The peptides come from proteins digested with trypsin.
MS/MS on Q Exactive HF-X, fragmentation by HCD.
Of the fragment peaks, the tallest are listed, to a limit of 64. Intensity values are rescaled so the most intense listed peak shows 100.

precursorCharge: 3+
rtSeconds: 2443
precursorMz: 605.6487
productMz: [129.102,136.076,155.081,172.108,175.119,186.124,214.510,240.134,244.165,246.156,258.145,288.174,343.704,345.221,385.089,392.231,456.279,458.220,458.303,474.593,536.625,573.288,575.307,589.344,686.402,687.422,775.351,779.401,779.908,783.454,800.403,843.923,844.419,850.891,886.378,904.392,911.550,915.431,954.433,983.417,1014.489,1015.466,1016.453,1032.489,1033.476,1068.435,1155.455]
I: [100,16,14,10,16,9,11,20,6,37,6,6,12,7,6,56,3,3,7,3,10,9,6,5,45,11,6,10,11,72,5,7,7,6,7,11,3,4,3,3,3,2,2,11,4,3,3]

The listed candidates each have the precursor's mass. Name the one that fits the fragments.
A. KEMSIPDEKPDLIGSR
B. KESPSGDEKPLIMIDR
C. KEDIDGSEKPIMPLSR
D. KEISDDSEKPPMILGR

Answer: D
Ion matches (b and y): 4 for A, 4 for B, 4 for C and 16 for D.

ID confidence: 99%
Fragment assignments: 175.119 [y(1)+], 345.221 [y(3)+], 589.344 [y(5)+], 686.402 [y(6)+], 343.704 [y(6)++], 783.454 [y(7)+], 392.231 [y(7)++], 911.550 [y(8)+], 456.279 [y(8)++], 779.401 [y(14)++], 843.923 [y(15)++], 258.145 [b(2)+], 573.288 [b(5)+], 775.351 [b(7)+], 904.392 [b(8)+], 1032.489 [b(9)+], 240.134 [b(2)-H2O+], 886.378 [b(8)-H2O+], 1015.466 [b(9)-NH3+], 779.908 [y(14)++ 13C], 844.419 [y(15)++ 13C]